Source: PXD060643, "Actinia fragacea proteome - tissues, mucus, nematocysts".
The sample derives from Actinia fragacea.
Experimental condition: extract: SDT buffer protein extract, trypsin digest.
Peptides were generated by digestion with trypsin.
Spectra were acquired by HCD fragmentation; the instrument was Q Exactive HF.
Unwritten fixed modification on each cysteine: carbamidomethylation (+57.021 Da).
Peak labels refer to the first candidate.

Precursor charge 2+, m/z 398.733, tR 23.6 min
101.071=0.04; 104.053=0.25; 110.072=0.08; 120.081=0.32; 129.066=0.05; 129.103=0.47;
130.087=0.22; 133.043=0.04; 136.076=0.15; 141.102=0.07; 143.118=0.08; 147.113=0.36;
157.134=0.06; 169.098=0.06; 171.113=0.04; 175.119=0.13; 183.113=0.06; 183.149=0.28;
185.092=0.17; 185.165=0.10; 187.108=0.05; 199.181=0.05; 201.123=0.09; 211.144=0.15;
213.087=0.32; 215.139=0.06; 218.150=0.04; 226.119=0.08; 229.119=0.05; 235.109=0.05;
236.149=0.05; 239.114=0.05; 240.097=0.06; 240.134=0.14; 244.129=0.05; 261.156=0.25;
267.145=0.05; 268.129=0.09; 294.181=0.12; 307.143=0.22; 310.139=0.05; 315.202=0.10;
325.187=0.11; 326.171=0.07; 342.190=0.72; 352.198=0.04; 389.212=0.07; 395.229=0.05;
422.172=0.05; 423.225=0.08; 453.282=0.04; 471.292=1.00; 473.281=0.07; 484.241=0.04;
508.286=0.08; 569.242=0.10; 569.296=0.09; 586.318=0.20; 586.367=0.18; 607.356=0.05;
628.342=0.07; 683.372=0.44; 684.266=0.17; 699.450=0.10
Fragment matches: {"y1": 147.11, "y2": 261.16, "y4": 471.29, "y4²⁺": 236.15, "y5": 586.32, "y6": 683.37, "y6²⁺": 342.19, "b2": 211.14, "b3": 326.17, "b4": 423.23, "y1-H2O": 129.10, "y1-NH3": 130.09, "y2-NH3": 244.13, "y4-H2O": 453.28, "y5-NH3": 569.30, "a2": 183.15, "a4": 395.23, "int. PD-CO": 185.09, "int. PD": 213.09, "int. PDP": 310.14, "int. PIN": 325.19}
Proposed peptide: IPDPINK
Est. probability: 0.99
Runners-up: none in contention
Mods: none
Molecular formula: C36H61N9O11
Bond coverage: 6 of 6
Termini: one end was not made by the enzyme